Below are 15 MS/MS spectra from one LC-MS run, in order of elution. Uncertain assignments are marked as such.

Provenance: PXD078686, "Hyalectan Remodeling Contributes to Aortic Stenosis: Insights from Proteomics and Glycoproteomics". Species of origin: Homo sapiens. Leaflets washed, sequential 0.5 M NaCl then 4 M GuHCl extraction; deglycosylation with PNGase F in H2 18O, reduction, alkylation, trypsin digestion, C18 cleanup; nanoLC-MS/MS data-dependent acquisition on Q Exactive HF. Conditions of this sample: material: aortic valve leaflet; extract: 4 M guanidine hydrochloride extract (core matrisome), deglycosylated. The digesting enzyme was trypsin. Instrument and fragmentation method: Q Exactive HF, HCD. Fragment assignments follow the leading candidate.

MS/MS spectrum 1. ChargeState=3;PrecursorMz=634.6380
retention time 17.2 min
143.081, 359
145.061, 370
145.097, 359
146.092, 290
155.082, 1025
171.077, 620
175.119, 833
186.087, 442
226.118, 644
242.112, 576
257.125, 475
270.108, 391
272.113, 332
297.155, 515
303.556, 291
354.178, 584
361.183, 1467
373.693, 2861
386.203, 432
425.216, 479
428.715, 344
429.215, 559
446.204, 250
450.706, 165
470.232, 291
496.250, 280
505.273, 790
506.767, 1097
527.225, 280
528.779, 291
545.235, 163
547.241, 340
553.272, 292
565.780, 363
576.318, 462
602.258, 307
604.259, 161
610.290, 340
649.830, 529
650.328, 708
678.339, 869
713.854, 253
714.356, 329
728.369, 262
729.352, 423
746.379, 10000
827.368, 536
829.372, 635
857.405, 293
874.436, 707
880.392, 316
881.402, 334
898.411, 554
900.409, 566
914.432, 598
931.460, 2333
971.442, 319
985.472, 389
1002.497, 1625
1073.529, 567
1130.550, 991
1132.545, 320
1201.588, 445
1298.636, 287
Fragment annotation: no ion series assigned
First choice: no reliable match

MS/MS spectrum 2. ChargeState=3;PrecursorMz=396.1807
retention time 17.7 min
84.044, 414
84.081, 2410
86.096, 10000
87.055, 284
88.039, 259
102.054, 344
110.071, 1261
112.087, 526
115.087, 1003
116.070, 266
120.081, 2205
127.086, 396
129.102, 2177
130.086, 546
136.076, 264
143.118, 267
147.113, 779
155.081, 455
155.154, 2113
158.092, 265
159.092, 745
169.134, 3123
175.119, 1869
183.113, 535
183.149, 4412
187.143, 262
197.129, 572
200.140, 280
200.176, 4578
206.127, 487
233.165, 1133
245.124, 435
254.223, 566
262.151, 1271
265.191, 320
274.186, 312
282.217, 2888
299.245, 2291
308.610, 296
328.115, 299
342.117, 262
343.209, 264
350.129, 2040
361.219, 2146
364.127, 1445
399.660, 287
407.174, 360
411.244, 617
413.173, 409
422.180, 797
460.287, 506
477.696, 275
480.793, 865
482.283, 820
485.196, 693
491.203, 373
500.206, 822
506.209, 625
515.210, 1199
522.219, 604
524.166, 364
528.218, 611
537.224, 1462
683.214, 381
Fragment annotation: 175.119 is y1 +R, 262.151 is y2 +S, 361.219 is y3 +V, 460.287 is y4 +V, 422.180 is y7++ +SEE(ca), 537.224 is y9++ +TE, 158.092 is y1-NH3, 245.124 is y2-NH3, 343.209 is y3-H2O, 413.173 is y7-H2O++, 477.696 is y8-H2O++, 528.218 is y9-H2O++, 197.129 is b2-H2O, 187.143 is a2, 84.044 is imm(E-H2O), 86.096 is imm(L/I), 102.054 is imm(E), 112.087 is imm(R-NH3)
First choice: ITESEEVVSR and a calcium ion in place of two protons (+37.947 Da), position not fixed by the fragments [very likely]

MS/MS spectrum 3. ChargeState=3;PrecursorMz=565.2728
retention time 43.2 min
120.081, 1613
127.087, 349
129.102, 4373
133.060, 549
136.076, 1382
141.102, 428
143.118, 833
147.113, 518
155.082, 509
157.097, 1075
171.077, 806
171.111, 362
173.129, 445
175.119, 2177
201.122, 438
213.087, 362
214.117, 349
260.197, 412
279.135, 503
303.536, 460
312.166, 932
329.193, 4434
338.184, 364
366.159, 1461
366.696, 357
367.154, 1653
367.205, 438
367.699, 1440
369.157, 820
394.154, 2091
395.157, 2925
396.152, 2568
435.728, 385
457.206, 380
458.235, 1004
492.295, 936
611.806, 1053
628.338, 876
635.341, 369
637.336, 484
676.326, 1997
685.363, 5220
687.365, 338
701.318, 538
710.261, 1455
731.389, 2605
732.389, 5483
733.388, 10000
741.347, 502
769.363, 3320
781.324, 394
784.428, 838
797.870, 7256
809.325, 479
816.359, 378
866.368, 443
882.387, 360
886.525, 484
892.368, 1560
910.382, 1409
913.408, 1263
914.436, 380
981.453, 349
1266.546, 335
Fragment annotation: 175.119 is y1 +R, 329.193 is y3 +PG, 458.235 is y4 +E, 628.338 is y6 +GL, 685.363 is y7 +G, 784.428 is y8 +V, 611.806 is y12++, 676.326 is y13++ +E, 769.363 is y15++ +GE, 797.870 is y16++ +G, 157.097 is b2 +VG, 214.117 is b3 +G, 710.261 is b7, 809.325 is b8 +V, 910.382 is b9 +T, 312.166 is y3-NH3, 892.368 is b9-H2O, 129.102 is a2, 882.387 is a9, 127.087 is internal-PG-CO, 143.118 is internal-GL-CO, 155.082 is internal-PG, 171.111 is internal-GL, 173.129 is internal-VT-CO, 201.122 is internal-VT
First choice: VGGEESEVTVGGLEPGR plus a sodium ion in place of a proton (+21.982 Da), site not determined [very likely]

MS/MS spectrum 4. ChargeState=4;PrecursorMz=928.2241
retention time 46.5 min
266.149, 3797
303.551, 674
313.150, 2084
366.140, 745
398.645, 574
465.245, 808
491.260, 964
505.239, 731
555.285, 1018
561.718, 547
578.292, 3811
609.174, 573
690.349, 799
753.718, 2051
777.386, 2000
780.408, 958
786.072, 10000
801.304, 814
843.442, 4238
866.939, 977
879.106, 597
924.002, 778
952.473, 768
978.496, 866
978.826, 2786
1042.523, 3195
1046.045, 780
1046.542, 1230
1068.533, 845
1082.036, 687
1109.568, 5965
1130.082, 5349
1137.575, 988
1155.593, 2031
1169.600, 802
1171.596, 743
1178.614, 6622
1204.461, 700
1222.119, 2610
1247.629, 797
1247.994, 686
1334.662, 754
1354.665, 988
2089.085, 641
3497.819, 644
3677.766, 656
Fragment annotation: 266.149 is y7+++, 1109.568 is y10 +PSQ(deam), 555.285 is y10++, 866.939 is y16++, 578.292 is y16+++, 1046.045 is y20++, 1130.082 is y22++ +PA, 753.718 is y22+++, 1178.614 is y23++ +P, 786.072 is y23+++, 1222.119 is y24++ +S, 1334.662 is y26++ +PQ, 978.496 is y29+++ +PPA, 465.245 is b5, 690.349 is b7 +PQ, 777.386 is b8 +S, 1042.523 is b11 +PPA, 1354.665 is b14 +PQS, 1169.600 is y23-H2O++, 313.150 is internal-PQS, 491.260 is internal-PPAPQ, 978.826 is y29+++ iso1, 1046.542 is y20++ iso1
First choice: AQPPAPQSPPAPQSPPAGTLSGLSQTHPSQ(deam)QHVGLSR [toss-up]; AQPPAPQSPPAPQSPPAGTLSGLSQTHPSQQ(deam)HVGLSR [toss-up]
Same sequence; the site is what is uncertain.

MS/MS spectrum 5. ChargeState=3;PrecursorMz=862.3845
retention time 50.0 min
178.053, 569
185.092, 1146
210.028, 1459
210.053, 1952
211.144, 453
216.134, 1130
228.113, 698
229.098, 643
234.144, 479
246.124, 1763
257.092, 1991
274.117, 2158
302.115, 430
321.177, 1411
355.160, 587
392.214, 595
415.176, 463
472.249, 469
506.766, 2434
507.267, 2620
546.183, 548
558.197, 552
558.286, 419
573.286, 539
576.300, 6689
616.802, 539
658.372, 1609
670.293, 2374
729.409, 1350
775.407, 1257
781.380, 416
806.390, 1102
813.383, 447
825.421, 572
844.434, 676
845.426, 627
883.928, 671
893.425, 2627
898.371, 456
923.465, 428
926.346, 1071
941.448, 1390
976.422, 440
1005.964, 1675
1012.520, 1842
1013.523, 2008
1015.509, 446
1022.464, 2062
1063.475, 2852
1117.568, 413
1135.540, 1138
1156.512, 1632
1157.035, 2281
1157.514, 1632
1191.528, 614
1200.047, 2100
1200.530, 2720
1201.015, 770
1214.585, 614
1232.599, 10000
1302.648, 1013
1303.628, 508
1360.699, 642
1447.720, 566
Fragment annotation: 234.144 is y2 +SK, 321.177 is y3 +S, 392.214 is y4 +A, 576.300 is y6 +PS, 806.390 is y8 +TE, 893.425 is y9 +S, 1022.464 is y10 +E, 1135.540 is y11 +L, 1232.599 is y12 +P, 616.802 is y12++, 1360.699 is y13 +K, 1447.720 is y14 +S, 825.421 is y16++ +TT, 274.117 is b2 +WS, 216.134 is y2-H2O, 558.286 is y6-H2O, 1214.585 is y12-H2O, 246.124 is a2, 546.183 is internal-WDED
First choice: WSWDEDN(deam)TTSKPLESTEPSASSK picked at isotope +2 [very likely]

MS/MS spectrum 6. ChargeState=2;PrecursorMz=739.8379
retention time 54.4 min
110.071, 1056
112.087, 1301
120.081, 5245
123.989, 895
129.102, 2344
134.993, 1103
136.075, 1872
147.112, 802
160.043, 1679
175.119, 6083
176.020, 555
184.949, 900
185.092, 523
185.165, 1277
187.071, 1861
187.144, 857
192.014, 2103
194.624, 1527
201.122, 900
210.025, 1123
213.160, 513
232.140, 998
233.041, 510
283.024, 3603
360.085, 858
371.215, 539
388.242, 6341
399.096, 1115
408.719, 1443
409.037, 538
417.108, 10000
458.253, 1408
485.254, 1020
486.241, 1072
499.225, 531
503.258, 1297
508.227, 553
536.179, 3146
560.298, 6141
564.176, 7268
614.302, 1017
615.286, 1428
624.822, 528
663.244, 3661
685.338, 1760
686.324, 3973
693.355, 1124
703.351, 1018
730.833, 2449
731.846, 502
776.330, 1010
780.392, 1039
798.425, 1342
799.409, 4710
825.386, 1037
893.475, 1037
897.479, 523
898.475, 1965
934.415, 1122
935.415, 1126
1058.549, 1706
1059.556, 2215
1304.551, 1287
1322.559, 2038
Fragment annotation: 175.119 is y1 +R, 388.242 is y3 +GR, 703.351 is y6 +AED, 408.719 is y7++ +L, 458.253 is y8++ +V, 560.298 is y10++ +GF, 624.822 is y11++ +E, 360.085 is b3 +C(pyrocam)SE, 417.108 is b4 +G, 564.176 is b5 +F, 663.244 is b6 +V, 776.330 is b7 +L, 1304.551 is b12, 371.215 is y3-NH3, 485.254 is y4-H2O, 486.241 is y4-NH3, 614.302 is y5-H2O, 615.286 is y5-NH3, 685.338 is y6-H2O, 686.324 is y6-NH3, 798.425 is y7-H2O, 799.409 is y7-NH3, 898.475 is y8-NH3, 399.096 is b4-H2O, 536.179 is a5, 730.833 is p-H2O++, 185.165 is internal-VL-CO, 187.071 is internal-EG, 213.160 is internal-VL, 112.087 is imm(R-NH3), 120.081 is imm(F)
First choice: C(pyrocam)SEGFVLAEDGRR [likely]

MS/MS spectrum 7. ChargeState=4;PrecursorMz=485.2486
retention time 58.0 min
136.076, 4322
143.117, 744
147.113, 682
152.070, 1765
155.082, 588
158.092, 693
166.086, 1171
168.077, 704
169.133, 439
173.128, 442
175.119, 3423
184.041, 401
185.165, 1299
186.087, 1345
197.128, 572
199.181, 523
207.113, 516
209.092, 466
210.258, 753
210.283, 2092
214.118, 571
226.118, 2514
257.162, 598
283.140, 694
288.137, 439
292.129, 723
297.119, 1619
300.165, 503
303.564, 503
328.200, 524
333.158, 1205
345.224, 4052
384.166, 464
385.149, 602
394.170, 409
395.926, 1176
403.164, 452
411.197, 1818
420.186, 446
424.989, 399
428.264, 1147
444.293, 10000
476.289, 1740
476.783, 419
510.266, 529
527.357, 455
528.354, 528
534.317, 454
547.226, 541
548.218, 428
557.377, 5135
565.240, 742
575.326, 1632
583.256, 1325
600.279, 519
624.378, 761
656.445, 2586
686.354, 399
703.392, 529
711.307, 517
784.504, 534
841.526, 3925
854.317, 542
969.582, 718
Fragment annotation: 175.119 is y1 +R, 345.224 is y3 +AV, 444.293 is y4 +V, 557.377 is y5 +I, 656.445 is y6 +V, 784.504 is y7 +Q, 841.526 is y8 +G, 969.582 is y9 +Q, 186.087 is b2 +QG, 333.158 is b3 +F, 420.186 is b4 +S, 583.256 is b5 +Y, 711.307 is b6 +Q, 257.162 is y2-NH3, 328.200 is y3-NH3, 476.783 is y9-NH3++, 168.077 is b2-H2O, 403.164 is b4-NH3, 565.240 is b5-H2O, 854.317 is b7-NH3, 158.092 is a2, 226.118 is internal-PQ, 283.140 is internal-PQG, 292.129 is internal-YQ, 411.197 is internal-PQGQ, 510.266 is internal-PQGQV, 136.076 is imm(Y)
First choice: QGFSYQC(cam)PQGQVIVAVR picked at isotope +1 [near certain]

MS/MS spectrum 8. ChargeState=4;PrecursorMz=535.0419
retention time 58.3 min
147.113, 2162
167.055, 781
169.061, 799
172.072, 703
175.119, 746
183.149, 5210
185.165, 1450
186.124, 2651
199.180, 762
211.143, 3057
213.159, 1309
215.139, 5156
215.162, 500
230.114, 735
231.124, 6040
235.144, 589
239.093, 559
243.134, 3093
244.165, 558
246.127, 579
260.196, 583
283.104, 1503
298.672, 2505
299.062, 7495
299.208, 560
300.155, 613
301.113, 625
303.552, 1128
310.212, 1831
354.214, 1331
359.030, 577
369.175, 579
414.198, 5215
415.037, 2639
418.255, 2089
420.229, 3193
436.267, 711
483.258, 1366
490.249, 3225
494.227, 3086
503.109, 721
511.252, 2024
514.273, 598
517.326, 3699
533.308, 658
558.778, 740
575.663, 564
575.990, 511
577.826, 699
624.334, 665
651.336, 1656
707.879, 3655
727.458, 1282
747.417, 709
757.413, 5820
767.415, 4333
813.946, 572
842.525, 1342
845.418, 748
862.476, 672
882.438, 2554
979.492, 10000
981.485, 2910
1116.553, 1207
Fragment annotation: 147.113 is y1 +K, 260.196 is y2 +L, 420.229 is y3 +C(cam), 533.308 is y4 +I, 767.415 is y6 +SF, 882.438 is y7 +N(deam), 979.492 is y8 +P, 490.249 is y8++, 1116.553 is y9 +H, 558.778 is y9++, 651.336 is y11++ +GK, 707.879 is y12++ +L, 757.413 is y13++ +V, 862.476 is y15++ +PI, 243.134 is b2 +LE, 300.155 is b3 +G, 414.198 is b4 +N, 511.252 is b5 +P, 624.334 is b6 +I, 494.227 is b5-NH3, 215.139 is a2, 483.258 is a5, 172.072 is internal-GN, 183.149 is internal-PI-CO, 185.165 is internal-IV-CO, 186.124 is internal-GK, 211.143 is internal-PI, 213.159 is internal-IV, 283.104 is internal-EGN-H2O, 299.208 is internal-LGK, 301.113 is internal-EGN, 310.212 is internal-PIV, 436.267 is internal-LGKH
First choice: LEGNPIVLGKHPN(deam)SFIC(cam)LK [near certain]

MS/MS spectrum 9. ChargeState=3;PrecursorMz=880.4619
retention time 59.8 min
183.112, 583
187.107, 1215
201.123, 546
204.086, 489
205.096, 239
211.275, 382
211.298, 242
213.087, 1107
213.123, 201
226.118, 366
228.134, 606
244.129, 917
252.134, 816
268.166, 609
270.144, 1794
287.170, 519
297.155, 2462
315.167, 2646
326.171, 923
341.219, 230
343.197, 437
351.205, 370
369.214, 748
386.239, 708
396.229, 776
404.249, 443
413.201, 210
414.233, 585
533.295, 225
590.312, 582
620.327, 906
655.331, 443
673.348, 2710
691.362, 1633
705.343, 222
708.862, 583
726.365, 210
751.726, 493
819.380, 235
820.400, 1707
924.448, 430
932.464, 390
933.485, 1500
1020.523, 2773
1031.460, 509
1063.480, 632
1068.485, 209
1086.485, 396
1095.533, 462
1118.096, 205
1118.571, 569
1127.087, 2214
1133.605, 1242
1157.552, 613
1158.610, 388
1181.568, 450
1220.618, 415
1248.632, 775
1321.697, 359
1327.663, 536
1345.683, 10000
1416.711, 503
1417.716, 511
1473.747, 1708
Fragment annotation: 590.312 is y5, 705.343 is y6 +N(deam), 819.380 is y7 +N, 932.464 is y8 +L, 1095.533 is y9 +Y, 1345.683 is y11 +HL, 673.348 is y11++, 1127.087 is y19++, 201.123 is b2 +IS, 1327.663 is y11-H2O, 1118.096 is y19-H2O++, 1118.571 is y19-NH3++, 183.112 is b2-H2O, 270.144 is b3-H2O, 369.214 is b4-H2O, 268.166 is internal-VPA, 297.155 is internal-NSI-H2O, 315.167 is internal-NSI
First choice: ISSVPAINNRLEHLYLNN(deam)NSIEK [likely]

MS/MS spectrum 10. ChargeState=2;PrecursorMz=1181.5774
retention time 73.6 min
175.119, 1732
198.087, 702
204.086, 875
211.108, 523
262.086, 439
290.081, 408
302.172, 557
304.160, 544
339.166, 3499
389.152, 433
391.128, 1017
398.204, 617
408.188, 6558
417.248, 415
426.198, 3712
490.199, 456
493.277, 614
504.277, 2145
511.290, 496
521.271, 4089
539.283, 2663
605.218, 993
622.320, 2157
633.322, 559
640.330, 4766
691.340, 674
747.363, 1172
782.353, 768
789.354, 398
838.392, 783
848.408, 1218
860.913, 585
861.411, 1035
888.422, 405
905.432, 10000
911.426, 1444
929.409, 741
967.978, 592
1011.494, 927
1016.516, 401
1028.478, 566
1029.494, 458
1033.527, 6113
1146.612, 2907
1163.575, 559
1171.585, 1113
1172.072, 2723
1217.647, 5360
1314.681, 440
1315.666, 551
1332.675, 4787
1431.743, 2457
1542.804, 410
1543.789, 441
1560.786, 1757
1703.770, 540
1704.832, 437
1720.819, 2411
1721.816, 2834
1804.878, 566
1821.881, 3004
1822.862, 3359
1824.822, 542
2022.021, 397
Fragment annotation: 175.119 is y1 +R, 304.160 is y2 +E, 417.248 is y3 +I, 504.277 is y4 +S, 1315.666 is b13, 398.204 is b5-CH4SO
First choice: M(ox)GSGIERMGPLGLDHMASSIER picked at isotope +2 [long shot]; MGSGIERM(ox)GPLGLDHMASSIER picked at isotope +2 [long shot]; MGSGIERMGPLGLDHM(ox)ASSIER picked at isotope +2 [long shot]
Same sequence; the site is what is uncertain.

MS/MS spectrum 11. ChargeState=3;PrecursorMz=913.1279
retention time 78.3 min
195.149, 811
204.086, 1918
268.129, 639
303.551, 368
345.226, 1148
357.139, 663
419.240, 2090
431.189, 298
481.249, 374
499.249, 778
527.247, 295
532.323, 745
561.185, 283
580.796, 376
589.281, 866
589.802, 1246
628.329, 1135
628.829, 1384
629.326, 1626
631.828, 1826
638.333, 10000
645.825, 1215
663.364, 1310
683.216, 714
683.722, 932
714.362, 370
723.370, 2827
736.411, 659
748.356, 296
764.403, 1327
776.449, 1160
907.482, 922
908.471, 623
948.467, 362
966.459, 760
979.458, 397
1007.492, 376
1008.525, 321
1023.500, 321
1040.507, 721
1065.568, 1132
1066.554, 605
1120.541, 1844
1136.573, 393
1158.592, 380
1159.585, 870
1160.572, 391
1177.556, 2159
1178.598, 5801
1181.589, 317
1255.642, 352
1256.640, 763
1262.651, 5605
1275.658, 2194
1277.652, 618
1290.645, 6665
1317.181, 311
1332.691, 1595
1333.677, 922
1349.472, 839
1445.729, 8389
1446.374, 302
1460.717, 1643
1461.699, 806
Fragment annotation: no ion series assigned
First choice: unknown

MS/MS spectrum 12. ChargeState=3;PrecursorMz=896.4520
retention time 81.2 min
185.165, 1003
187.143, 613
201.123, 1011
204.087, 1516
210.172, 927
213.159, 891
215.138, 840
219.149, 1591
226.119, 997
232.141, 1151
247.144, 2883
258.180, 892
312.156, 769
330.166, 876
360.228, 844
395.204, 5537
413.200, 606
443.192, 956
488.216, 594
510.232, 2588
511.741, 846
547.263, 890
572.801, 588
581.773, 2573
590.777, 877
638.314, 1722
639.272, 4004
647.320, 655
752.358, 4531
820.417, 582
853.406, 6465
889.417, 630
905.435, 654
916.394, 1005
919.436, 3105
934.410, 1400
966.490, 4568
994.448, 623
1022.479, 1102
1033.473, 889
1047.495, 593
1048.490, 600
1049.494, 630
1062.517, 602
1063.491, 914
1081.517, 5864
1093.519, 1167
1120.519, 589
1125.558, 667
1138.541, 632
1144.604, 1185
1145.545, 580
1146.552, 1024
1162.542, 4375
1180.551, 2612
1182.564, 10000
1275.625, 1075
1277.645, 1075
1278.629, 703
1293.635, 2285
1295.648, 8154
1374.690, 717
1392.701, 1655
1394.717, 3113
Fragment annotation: no ion series assigned
First choice: not identified

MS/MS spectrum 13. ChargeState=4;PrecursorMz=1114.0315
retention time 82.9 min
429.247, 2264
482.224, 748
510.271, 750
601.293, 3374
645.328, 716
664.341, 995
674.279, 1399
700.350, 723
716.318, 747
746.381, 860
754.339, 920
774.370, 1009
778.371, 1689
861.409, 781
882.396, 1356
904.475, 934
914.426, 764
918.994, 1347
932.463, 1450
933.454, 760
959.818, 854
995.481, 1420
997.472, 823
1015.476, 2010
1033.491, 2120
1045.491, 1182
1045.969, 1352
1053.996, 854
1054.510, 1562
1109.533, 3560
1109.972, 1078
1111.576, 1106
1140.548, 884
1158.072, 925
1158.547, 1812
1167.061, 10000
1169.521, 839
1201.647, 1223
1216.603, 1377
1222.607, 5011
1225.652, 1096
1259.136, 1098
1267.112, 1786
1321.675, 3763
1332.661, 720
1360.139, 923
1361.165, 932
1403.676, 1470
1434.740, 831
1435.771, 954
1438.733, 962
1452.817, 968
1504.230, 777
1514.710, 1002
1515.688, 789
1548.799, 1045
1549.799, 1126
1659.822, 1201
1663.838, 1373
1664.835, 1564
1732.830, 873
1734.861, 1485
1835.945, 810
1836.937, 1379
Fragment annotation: 429.247 is y4, 601.293 is y6 +GD, 716.318 is y7 +N(deam), 1659.822 is y14, 1053.996 is y18++, 1167.061 is y20++ +PE, 778.371 is y20+++, 1216.603 is y21++ +V, 1267.112 is y22++ +T, 1360.139 is y23++ +W, 1403.676 is y24++ +S, 645.328 is b6, 746.381 is b7 +T, 861.409 is b8 +D, 1033.491 is b10 +AT, 1732.830 is b17, 1045.491 is y18-NH3++, 1109.533 is y19-H2O++, 1158.547 is y20-NH3++, 914.426 is b9-H2O, 1015.476 is b10-H2O, 1514.710 is b15-H2O, 674.279 is internal-PEGQFD
First choice: LGELTMTDATPDSLSLSWTVPEGQFDHFLVQYRN(deam)GDGQPK picked at isotope +2 [very likely]

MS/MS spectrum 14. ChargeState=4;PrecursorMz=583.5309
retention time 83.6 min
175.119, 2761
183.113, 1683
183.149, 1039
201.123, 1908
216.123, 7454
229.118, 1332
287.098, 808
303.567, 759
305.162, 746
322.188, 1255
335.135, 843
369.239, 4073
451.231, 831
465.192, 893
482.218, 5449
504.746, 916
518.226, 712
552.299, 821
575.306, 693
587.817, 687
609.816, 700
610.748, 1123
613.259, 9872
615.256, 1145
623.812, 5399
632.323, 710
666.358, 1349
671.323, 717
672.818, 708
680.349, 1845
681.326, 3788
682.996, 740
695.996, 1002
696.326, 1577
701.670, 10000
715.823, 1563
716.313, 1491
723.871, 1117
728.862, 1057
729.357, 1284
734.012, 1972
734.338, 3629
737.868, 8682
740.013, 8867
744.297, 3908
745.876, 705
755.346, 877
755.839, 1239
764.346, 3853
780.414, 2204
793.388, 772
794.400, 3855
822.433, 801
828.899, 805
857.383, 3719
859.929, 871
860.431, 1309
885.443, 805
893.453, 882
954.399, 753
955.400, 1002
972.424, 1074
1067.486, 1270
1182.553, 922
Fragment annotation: no ion series assigned
First choice: unknown

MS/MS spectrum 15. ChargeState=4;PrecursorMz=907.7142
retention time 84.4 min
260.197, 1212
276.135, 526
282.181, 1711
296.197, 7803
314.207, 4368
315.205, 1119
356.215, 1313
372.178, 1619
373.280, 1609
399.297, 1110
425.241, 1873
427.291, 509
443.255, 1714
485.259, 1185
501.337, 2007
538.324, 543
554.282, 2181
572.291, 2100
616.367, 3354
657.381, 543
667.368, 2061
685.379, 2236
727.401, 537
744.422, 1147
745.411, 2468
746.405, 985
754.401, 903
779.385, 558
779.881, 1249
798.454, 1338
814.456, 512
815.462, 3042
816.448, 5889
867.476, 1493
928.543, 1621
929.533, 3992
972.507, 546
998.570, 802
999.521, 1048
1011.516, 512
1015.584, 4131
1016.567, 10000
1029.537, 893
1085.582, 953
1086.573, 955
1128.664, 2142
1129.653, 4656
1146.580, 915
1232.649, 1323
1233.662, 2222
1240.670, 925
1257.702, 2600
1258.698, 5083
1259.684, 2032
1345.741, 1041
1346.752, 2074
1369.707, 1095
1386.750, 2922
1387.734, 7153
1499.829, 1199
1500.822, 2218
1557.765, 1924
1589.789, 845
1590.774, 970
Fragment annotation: 999.521 is y8, 1146.580 is y9 +F, 1557.765 is y13, 779.385 is y13++, 1029.537 is b10, 867.476 is y7-NH3, 779.881 is y13++ iso1
First choice: LGELTVTDVTPNSVGLSWTVPEGQFDSFIVQYK picked at isotope +1 [toss-up]